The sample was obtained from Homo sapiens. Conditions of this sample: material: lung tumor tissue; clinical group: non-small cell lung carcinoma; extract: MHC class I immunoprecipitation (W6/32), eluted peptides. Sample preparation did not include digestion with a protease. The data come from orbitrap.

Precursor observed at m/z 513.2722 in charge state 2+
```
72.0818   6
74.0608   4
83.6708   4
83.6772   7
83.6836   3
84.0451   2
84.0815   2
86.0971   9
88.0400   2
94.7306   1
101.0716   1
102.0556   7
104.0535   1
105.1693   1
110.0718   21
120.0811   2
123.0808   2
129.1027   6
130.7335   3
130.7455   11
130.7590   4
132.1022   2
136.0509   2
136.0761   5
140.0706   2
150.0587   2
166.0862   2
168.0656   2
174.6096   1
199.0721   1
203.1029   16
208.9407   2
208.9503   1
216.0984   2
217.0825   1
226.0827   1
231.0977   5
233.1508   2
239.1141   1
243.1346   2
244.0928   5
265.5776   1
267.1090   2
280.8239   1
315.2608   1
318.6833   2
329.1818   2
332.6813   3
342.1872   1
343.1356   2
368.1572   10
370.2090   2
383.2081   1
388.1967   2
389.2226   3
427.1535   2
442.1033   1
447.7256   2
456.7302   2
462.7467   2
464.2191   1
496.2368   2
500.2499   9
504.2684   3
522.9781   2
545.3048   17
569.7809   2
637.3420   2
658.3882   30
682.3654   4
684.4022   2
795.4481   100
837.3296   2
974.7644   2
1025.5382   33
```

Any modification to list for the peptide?
Modifications to report: none.

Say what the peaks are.
132.1022 y1 +L; 545.3048 y4 +RQE; 658.3882 y5 +I; 795.4481 y6 +H; 462.7467 y7^2 +E; 231.0977 b2 +TE; 368.1572 b3 +H; 637.3420 b5 +IR; 383.2081 b6^2 +Q; 447.7256 b7^2 +E; 243.1346 y2-18; 389.2226 y6-18^2; 74.0608 a1; 203.1029 a2; 504.2684 parent-18^2; 1025.5382 parent; 239.1141 internal-EH-28; 267.1090 internal-EH; 84.0451 imm(E-18); 86.0971 imm(L/I); 101.0716 imm(Q); 102.0556 imm(E); 110.0718 imm(H)

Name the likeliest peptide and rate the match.
TEHIRQEL
Conf.: 0.99
Close rivals: -

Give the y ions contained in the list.
y1, y4, y5, y6 and y7.

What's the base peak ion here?
m/z 795.4481 is labelled y6, which refers to the last 6 residues (HIRQEL), charge 1+.